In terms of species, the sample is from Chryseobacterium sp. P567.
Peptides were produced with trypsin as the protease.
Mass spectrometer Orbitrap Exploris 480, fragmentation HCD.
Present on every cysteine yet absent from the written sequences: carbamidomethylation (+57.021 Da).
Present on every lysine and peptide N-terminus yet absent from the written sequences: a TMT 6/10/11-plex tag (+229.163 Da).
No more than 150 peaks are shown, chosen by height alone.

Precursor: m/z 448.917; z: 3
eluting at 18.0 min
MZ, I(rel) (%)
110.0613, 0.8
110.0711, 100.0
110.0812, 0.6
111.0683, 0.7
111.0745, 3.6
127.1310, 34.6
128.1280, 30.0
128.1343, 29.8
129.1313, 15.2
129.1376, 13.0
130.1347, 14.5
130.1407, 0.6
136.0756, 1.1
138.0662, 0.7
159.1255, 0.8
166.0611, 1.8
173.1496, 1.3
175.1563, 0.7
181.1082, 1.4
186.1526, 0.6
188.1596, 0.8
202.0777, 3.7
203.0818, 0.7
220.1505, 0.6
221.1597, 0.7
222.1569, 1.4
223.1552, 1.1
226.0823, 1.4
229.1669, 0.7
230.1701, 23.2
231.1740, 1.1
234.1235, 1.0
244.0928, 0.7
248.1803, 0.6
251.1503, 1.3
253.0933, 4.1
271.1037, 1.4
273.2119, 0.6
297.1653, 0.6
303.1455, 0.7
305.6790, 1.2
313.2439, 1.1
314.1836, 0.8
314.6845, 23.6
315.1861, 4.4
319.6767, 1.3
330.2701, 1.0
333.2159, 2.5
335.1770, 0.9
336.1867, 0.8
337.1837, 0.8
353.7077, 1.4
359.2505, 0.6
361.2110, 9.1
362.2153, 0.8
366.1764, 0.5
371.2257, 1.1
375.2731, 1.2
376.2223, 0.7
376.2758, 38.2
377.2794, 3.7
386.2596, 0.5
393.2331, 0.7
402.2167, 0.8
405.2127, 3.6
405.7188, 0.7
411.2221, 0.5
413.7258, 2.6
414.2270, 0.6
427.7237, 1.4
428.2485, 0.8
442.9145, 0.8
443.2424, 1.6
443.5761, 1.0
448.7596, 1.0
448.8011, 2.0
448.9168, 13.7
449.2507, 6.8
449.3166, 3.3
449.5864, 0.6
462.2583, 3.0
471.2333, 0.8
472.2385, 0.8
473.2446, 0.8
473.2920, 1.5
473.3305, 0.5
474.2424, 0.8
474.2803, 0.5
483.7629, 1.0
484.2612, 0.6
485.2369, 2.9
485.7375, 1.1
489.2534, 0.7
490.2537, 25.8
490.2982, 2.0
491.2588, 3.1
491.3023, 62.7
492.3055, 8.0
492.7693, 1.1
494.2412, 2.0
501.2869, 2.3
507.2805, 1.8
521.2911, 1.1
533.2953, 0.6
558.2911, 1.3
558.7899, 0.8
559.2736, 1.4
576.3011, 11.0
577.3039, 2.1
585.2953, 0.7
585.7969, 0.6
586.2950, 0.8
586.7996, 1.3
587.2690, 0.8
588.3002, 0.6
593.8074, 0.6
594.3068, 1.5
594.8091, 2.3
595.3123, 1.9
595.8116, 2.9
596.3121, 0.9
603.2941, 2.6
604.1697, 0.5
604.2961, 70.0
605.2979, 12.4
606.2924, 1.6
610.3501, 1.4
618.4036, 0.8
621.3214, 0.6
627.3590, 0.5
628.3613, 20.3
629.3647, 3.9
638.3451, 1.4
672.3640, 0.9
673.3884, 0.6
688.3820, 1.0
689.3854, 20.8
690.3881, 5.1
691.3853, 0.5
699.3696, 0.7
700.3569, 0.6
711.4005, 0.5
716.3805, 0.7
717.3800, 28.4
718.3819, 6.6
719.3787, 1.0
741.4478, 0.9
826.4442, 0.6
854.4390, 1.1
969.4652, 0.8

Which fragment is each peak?
y(1)+ +K 376.2758, y(2)+ +D 491.3023, y(3)+ +H 628.3613, y(3)++ 314.6845, y(4)+ +L 741.4478, y(4)++ 371.2257, y(5)++ +N 428.2485, y(6)++ +E 492.7693, b(1)+ +M 361.2110, b(2)+ +E 490.2537, b(3)+ +N 604.2961, b(4)+ +L 717.3800, b(5)+ +H 854.4390, b(5)++ 427.7237, b(6)+ +D 969.4652, b(6)++ 485.2369, y(1)-NH3+ 359.2505, y(2)-H2O+ 473.2920, y(2)-NH3+ 474.2803, y(3)-H2O+ 610.3501, y(3)-H2O++ 305.6790, y(6)-H2O++ 483.7629, b(2)-H2O+ 472.2385, b(3)-NH3+ 587.2690, b(4)-H2O+ 699.3696, b(4)-NH3+ 700.3569, a(1)+ 333.2159, a(2)+ 462.2583, a(3)+ 576.3011, a(4)+ 689.3854, a(5)+ 826.4442, precursor-H2O+++ 442.9145, precursor-NH3+++ 443.2424, precursor+++ 448.9168, internal LH-CO 223.1552, internal EN-H2O 226.0823, internal EN 244.0928, internal LH 251.1503, internal HD 253.0933, internal LHD 366.1764, Imm-H 110.0711, intact tag 230.1701, reporter ion 127.1310, reporter ion 128.1280, reporter ion 128.1343, reporter ion 129.1313, reporter ion 129.1376, reporter ion 130.1347, reporter ion 130.1407, Imm-H iso1 111.0745, intact tag iso1 231.1740, y(3)++ iso1 315.1861, b(1)+ iso1 362.2153, y(1)+ iso1 377.2794, precursor-NH3+++ iso1 443.5761, precursor+++ iso1 449.2507, precursor+++ iso2 449.5864, y(6)-H2O++ iso1 484.2612, b(6)++ iso1 485.7375, b(2)+ iso1 491.2588, y(2)+ iso1 492.3055, a(3)+ iso1 577.3039, b(3)+ iso1 605.2979, y(3)+ iso1 629.3647, a(4)+ iso1 690.3881, a(4)+ iso2 691.3853, b(4)+ iso1 718.3819, b(4)+ iso2 719.3787

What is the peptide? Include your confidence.
MENLHDK
Chance of being right: 0.99

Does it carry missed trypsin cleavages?
None.